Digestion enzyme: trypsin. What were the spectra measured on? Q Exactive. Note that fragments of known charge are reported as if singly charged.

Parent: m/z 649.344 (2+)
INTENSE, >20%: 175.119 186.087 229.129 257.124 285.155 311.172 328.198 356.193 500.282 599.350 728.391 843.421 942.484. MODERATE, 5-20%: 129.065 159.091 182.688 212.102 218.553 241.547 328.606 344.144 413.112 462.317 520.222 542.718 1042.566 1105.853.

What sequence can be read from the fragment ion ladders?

Given a precursor m/z of 649.344 and a charge of 2+, the neutral mass equals 1296.673 Da.

Reading the y ions from the C-terminus, with water plus a proton (19.018) as the start:
y1 175.119: +156.101 = R
y? 500.282: +325.163 = a stretch of undetermined residues
y? 599.350: +99.068 = V
y? 728.391: +129.041 = E
y? 843.421: +115.030 = D
y? 942.484: +99.063 = V
The whole peptide (MH+) lies 355.20 above the last y ion, matching a stretch of undetermined residues

The b-ion series, read from the N-terminus, with a start of 1.007 (one proton):
b? 129.065: +128.058 = maybe Q, or A + G; order not shown
b? 186.087: +57.022 = G
b? 257.124: +71.037 = A
b? 356.193: +99.069 = V

Result: [gap 128.058]GAVVDEV[gap 325.163]R, incomplete where a mass is shown.

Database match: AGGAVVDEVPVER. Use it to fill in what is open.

AG weighs 128.059, for the gap of 128.058.
PVE weighs 325.164, for the gap of 325.163.
Peptide mass: 1296.667 Da (calculated).

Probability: 0.99
Annotation: 129.065 = b2; 175.119 = y1; 186.087 = b3; 229.129 = a4; 257.124 = b4; 285.155 = int GGAV; 328.198 = a5; 344.144 = int VDE; 356.193 = b5; 500.282 = y4; 599.350 = y5; 728.391 = y6; 843.421 = y7; 942.484 = y8